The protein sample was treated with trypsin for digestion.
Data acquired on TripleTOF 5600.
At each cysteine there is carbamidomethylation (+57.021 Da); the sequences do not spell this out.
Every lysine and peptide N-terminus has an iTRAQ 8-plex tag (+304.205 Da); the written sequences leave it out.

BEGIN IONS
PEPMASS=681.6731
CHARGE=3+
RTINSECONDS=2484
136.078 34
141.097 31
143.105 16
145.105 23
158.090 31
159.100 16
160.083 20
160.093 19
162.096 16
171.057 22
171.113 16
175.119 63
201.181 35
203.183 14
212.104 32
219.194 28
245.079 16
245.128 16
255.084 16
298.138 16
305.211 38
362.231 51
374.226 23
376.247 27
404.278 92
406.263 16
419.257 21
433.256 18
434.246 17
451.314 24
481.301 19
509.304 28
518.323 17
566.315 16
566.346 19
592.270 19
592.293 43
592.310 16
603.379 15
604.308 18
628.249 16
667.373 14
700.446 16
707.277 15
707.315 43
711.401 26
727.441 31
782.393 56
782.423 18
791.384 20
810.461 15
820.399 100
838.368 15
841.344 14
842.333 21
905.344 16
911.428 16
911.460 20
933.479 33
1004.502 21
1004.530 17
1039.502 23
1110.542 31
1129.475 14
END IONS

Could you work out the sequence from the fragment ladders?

Precursor m/z 681.6731 at 3+ works out to 2041.997 Da neutral mass.

For the y series, read from the C-terminus and start from water plus a proton (19.018):
y1 175.119: +156.101 = R
y(n) 592.293: +417.174 = an unresolved gap
y(n) 707.315: +115.022 = D
y(n) 820.399: +113.084 = L/I
y(n) 933.479: +113.080 = L/I
y(n) 1004.530: +71.051 = A
Last y ion to whole peptide (MH+): 1038.47 = an unresolved gap

Series: b; read from: N-terminus; start: a proton (1.007):
b1 362.231: +361.224 = G with the terminal +304.21
b2 509.304: +147.073 = F
b3 566.315: +57.011 = G
b4 667.373: +101.058 = T
b5 782.393: +115.020 = D
b6 911.428: +129.035 = E
b7 1039.502: +128.074 = Q
b8 1110.542: +71.040 = A

From these steps alone: GFGTDEQALLD(417.174 Da)R. Any L could be I.

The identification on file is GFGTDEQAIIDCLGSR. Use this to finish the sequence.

Gap 417.174 -> C(cam)LGS (417.168)
Peptide mass: 2042.005 Da (calculated).

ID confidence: very high
What each peak is:
175.119 → y1
160.093 → y3 2+
592.293 → y5
707.315 → y6
820.399 → y7
933.479 → y8
1004.530 → y9
362.231 → b1
509.304 → b2
566.315 → b3
667.373 → b4
782.393 → b5
911.428 → b6
1039.502 → b7
1110.542 → b8
158.090 → y1-NH3
245.128 → y2-NH3
481.301 → a2
305.211 → tag ion